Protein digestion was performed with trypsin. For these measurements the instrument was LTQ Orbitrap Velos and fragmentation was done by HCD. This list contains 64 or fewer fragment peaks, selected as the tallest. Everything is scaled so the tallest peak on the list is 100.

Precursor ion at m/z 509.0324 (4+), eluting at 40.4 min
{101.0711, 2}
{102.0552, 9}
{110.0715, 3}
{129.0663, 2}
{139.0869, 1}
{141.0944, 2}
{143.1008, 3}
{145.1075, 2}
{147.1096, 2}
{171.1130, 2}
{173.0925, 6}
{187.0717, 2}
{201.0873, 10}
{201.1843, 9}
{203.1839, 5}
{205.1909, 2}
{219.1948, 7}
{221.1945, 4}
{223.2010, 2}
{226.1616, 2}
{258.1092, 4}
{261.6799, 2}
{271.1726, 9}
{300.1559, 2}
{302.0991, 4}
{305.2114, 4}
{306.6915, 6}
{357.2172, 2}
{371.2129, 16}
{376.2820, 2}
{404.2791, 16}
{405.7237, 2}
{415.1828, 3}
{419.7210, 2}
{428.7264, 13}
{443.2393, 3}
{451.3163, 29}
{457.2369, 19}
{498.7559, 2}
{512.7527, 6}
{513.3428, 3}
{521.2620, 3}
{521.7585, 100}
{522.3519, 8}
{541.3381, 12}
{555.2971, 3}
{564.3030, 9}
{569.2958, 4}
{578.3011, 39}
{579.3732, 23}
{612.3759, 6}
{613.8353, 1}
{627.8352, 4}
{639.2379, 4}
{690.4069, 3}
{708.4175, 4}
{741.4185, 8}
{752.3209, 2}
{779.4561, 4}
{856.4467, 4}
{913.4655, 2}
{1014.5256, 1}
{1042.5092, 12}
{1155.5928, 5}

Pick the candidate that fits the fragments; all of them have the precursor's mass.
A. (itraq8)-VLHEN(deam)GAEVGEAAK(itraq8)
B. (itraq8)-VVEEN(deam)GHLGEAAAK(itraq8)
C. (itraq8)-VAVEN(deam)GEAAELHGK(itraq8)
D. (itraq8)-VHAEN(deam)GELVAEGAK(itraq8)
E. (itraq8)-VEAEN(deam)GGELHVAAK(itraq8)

D; (itraq8)-VHAEN(deam)GELVAEGAK(itraq8). Matched fragment ions of the b and y series: 9 for A, 5 for B, 3 for C, 23 for D and 5 for E.

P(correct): 0.99
Annotated peaks:
101.0711	GA-CO internal
102.0552	E immonium
110.0715	H immonium
129.0663	GA internal
171.1130	VA internal
173.0925	AE-CO internal
187.0717	GE internal
201.0873	AE internal
226.1616	y1++
258.1092	AEG internal
261.6799	y2++
271.1726	b2++
300.1559	GEL internal
302.0991	EN(deam)G internal
305.2114	intact tag
306.6915	b3++
371.2129	b4++
376.2820	a1
404.2791	b1
415.1828	N(deam)GEL internal
419.7210	b5-H2O++
428.7264	b5++
451.3163	y1
457.2369	b6++
512.7527	b7-H2O++
513.3428	a2
521.7585	b7++
522.3519	y2
541.3381	b2
569.2958	b8-H2O++
578.3011	b8++
579.3732	y3
612.3759	b3
627.8352	b9++
690.4069	y4-H2O
708.4175	y4
741.4185	b4
779.4561	y5
856.4467	b5
913.4655	b6
1014.5256	a7
1042.5092	b7
1155.5928	b8